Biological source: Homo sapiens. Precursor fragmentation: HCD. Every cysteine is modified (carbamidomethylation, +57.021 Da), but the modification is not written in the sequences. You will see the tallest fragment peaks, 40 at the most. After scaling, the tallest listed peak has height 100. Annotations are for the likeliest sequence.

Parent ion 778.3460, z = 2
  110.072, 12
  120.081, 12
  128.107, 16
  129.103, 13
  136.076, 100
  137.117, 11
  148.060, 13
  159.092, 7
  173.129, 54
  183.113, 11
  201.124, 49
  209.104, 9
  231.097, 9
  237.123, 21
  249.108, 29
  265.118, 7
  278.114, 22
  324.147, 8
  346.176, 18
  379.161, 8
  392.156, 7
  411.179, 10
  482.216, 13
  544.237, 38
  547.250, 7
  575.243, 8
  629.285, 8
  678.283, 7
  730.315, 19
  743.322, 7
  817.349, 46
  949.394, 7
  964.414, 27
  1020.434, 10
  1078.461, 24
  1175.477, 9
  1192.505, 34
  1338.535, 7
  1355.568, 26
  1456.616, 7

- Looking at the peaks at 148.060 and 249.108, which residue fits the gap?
  Gap of 101.048 observed, consistent with residue mass 101.048 for threonine (T).

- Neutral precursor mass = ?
  In daltons, 1554.677, from (m/z − 1.00728) × 2.

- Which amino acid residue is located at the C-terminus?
  Glutamate (E)

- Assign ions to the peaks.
    136.076 Y immonium
  173.129 a2
  201.124 b2
  817.349 y7
  544.237 y5
  1192.505 y10
  249.108 y2
  964.414 y8
  1355.568 y11
  1078.461 y9
  278.114 int. YN
  237.123 int. TY-CO
  730.315 y6
  346.176 b3-H2O
  148.060 y1
  482.216 int. SWHA
  120.081 F immonium
  110.072 H immonium
  183.113 b2-H2O
  411.179 int. SWH
  231.097 y2-H2O
  1175.477 y10-NH3
  209.104 int. HA
  324.147 int. WH
  575.243 b5-NH3
  379.161 int. TYN
  678.283 y11++
  265.118 int. TY
  159.092 W immonium
  1456.616 y12
  1338.535 y11-NH3
  392.156 int. YNN

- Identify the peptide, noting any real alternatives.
  VTYNNFSWHASTE
Posterior probability: 99%